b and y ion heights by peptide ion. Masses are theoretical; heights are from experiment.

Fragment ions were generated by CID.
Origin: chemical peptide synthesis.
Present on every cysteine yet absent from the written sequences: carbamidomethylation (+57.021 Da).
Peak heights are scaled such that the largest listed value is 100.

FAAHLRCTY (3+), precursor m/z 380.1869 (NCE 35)
182.081: 6 <y(1)>
214.108: 2 <b(4)²⁺>
219.113: 6 <b(2)>
270.650: 1 <b(5)²⁺>
283.129: 1 <y(2)>
290.150: 1 <b(3)>
300.134: 1 <y(4)²⁺>
425.205: 11 <y(6)²⁺>
427.209: 2 <b(4)>
428.716: 2 <b(7)²⁺>
479.240: 22 <b(8)²⁺>
496.243: 100 <y(8)²⁺>
540.293: 1 <b(5)>
599.261: 2 <y(4)>
696.394: 1 <b(6)>
712.345: 3 <y(5)>
849.404: 1 <y(6)>
856.425: 1 <b(7)>
920.441: 1 <y(7)>

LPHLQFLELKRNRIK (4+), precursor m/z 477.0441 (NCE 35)
147.113: 1 <y(1)>
211.144: 2 <b(2)>
229.486: 1 <y(5)³⁺>
231.147: 1 <b(4)²⁺>
260.197: 1 <y(2)>
265.674: 1 <y(4)²⁺>
272.184: 1 <y(6)³⁺>
295.176: 1 <b(5)²⁺>
309.879: 2 <y(7)³⁺>
343.725: 1 <y(5)²⁺>
348.203: 2 <b(3)>
352.893: 1 <y(8)³⁺>
368.711: 1 <b(6)²⁺>
390.587: 2 <y(9)³⁺>
407.245: 1 <b(10)³⁺>
407.772: 1 <y(6)²⁺>
416.298: 1 <y(3)>
439.610: 1 <y(10)³⁺>
459.278: 2 <b(11)³⁺>
461.287: 1 <b(4)>
464.314: 4 <y(7)²⁺>
482.296: 1 <y(11)³⁺>
489.774: 1 <b(8)²⁺>
497.293: 1 <b(12)³⁺>
519.991: 9 <y(12)³⁺>
528.835: 28 <y(8)²⁺>
565.677: 42 <y(13)³⁺>
585.378: 15 <y(9)²⁺>
587.021: 3 <b(14)³⁺>
589.346: 1 <b(5)>
598.028: 100 <y(14)³⁺>
610.364: 1 <b(10)²⁺>
658.912: 8 <y(10)²⁺>
686.442: 1 <y(5)>
688.414: 1 <b(11)²⁺>
722.941: 1 <y(11)²⁺>
736.414: 3 <b(6)>
745.436: 1 <b(12)²⁺>
779.483: 6 <y(12)²⁺>
814.537: 1 <y(6)>
823.486: 1 <b(13)²⁺>
848.012: 1 <y(13)²⁺>
849.498: 1 <b(7)>
896.539: 1 <y(14)²⁺>
927.621: 1 <y(7)>
978.541: 1 <b(8)>
1056.664: 1 <y(8)>
1091.625: 1 <b(9)>

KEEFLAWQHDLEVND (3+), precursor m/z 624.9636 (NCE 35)
248.088: 8 <y(2)>
258.145: 1 <b(2)>
324.174: 1 <b(5)²⁺>
347.156: 4 <y(3)>
359.692: 1 <b(6)²⁺>
387.187: 1 <b(3)>
421.188: 1 <y(7)²⁺>
452.732: 1 <b(7)²⁺>
476.199: 2 <y(4)>
485.217: 1 <y(8)²⁺>
516.761: 1 <b(8)²⁺>
534.256: 1 <b(4)>
578.257: 1 <y(9)²⁺>
585.291: 1 <b(9)²⁺>
589.283: 1 <y(5)>
613.775: 3 <y(10)²⁺>
642.804: 1 <b(10)²⁺>
647.340: 1 <b(5)>
670.318: 1 <y(11)²⁺>
699.346: 18 <b(11)²⁺>
704.310: 1 <y(6)>
718.377: 2 <b(6)>
743.852: 1 <y(12)²⁺>
763.867: 90 <b(12)²⁺>
808.373: 1 <y(13)²⁺>
813.402: 100 <b(13)²⁺>
841.369: 1 <y(7)>
870.423: 53 <b(14)²⁺>
872.894: 1 <y(14)²⁺>
904.456: 1 <b(7)>
969.427: 1 <y(8)>
1032.515: 1 <b(8)>
1155.506: 1 <y(9)>
1169.574: 1 <b(9)>
1284.601: 1 <b(10)>
1397.685: 1 <b(11)>

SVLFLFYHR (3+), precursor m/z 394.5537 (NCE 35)
175.119: 1 <y(1)>
187.108: 17 <b(2)>
238.124: 1 <y(3)²⁺>
300.192: 3 <b(3)>
312.178: 1 <y(2)>
368.200: 4 <y(5)²⁺>
441.735: 16 <y(6)²⁺>
447.260: 1 <b(4)>
475.241: 1 <y(3)>
498.277: 100 <y(7)²⁺>
504.271: 1 <b(8)²⁺>
547.811: 1 <y(8)²⁺>
560.344: 1 <b(5)>
622.310: 2 <y(4)>
707.413: 1 <b(6)>
735.394: 1 <y(5)>

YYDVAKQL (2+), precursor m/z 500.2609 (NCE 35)
230.150: 1 <y(4)²⁺>
260.160: 8 <y(2)>
327.134: 38 <b(2)>
337.198: 1 <y(6)²⁺>
388.255: 13 <y(3)>
418.729: 1 <y(7)²⁺>
434.714: 12 <b(7)²⁺>
442.161: 29 <b(3)>
459.293: 35 <y(4)>
541.229: 17 <b(4)>
558.361: 19 <y(5)>
612.266: 15 <b(5)>
673.388: 100 <y(6)>
740.361: 16 <b(6)>
836.451: 5 <y(7)>
868.420: 24 <b(7)>

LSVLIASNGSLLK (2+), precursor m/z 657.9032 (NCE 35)
201.123: 1 <b(2)>
260.197: 6 <y(2)>
300.192: 7 <b(3)>
316.192: 1 <y(6)²⁺>
373.281: 5 <y(3)>
395.227: 13 <y(8)²⁺>
413.276: 21 <b(4)>
451.769: 1 <y(9)²⁺>
460.313: 8 <y(4)>
508.311: 18 <y(10)²⁺>
517.334: 13 <y(5)>
526.360: 26 <b(5)>
557.845: 9 <y(11)²⁺>
597.397: 17 <b(6)>
601.361: 2 <y(12)²⁺>
631.377: 21 <y(6)>
684.429: 5 <b(7)>
718.409: 54 <y(7)>
789.446: 100 <y(8)>
798.472: 5 <b(8)>
855.493: 5 <b(9)>
902.531: 53 <y(9)>
942.525: 5 <b(10)>
1015.615: 20 <y(10)>
1055.609: 8 <b(11)>
1114.683: 4 <y(11)>
1168.694: 20 <b(12)>
1201.715: 1 <y(12)>

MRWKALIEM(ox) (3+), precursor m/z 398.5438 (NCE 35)
144.578: 1 <b(2)²⁺>
166.053: 20 <y(1)>
288.149: 2 <b(2)>
295.096: 5 <y(2)>
301.665: 3 <b(4)²⁺>
337.184: 5 <b(5)²⁺>
393.726: 1 <b(6)²⁺>
408.180: 1 <y(3)>
450.268: 48 <b(7)²⁺>
453.741: 1 <y(7)²⁺>
474.228: 2 <b(3)>
514.789: 100 <b(8)²⁺>
521.264: 1 <y(4)>
531.792: 1 <y(8)²⁺>
592.301: 1 <y(5)>
602.323: 2 <b(4)>
673.360: 1 <b(5)>
786.444: 1 <b(6)>
899.528: 1 <b(7)>

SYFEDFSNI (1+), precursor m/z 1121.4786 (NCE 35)
333.177: 2 <y(3)>
398.171: 5 <b(3)>
480.245: 11 <y(4)>
527.214: 11 <b(4)>
595.272: 16 <y(5)>
642.241: 30 <b(5)>
724.315: 16 <y(6)>
789.309: 100 <b(6)>
871.383: 49 <y(7)>
876.341: 76 <b(7)>
990.384: 65 <b(8)>
1034.447: 1 <y(8)>